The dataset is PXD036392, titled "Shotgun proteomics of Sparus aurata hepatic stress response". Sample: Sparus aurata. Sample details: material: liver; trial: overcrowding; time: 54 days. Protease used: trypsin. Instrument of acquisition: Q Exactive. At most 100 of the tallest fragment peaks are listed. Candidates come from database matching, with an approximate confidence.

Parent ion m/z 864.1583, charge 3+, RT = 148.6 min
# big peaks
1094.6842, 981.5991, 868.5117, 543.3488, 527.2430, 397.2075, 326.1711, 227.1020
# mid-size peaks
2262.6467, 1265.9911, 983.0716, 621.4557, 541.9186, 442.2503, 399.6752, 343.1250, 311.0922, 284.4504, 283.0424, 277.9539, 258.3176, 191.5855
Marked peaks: 227.1020: internal-PE; 326.1711: internal-PLD; 343.1250: b4-H2O; 397.2075: internal-PEGI; 527.2430: b6-H2O; 543.3488: y5; 868.5117: y8; 981.5991: y9; 1094.6842: y10
Candidate: SDASIAIEIVTPEGIILPLDPVSLK (about even)